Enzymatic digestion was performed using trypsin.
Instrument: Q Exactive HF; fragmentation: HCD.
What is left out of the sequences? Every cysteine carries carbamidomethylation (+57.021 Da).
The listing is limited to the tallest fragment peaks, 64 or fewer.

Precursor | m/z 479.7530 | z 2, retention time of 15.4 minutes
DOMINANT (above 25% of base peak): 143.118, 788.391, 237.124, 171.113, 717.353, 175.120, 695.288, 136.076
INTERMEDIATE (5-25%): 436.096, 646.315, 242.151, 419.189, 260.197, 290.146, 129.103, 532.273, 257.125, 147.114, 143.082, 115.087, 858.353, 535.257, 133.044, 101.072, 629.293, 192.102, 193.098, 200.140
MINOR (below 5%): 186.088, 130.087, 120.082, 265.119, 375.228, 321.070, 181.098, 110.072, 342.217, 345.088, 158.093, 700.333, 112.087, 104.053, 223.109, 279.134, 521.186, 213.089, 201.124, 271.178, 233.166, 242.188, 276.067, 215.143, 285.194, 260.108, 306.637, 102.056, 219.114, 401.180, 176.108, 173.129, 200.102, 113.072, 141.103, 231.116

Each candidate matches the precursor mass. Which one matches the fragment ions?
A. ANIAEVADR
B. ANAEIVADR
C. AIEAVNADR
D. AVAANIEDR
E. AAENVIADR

D, which is AVAANIEDR.

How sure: 99%
Assigned peaks: [(102.06, "imm(E)"), (112.09, "imm(R-NH3)"), (115.09, "int(AA-CO)"), (143.08, "int(AA)"), (143.12, "a2"), (158.09, "y1-NH3"), (171.11, "b2"), (175.12, "y1"), (186.09, "int(AN)"), (242.15, "b3"), (257.13, "int(AAN)"), (290.15, "y2"), (401.18, "y3-H2O"), (419.19, "y3"), (532.27, "y4"), (629.29, "y5-NH3"), (646.32, "y5"), (700.33, "y6-NH3"), (717.35, "y6"), (788.39, "y7")]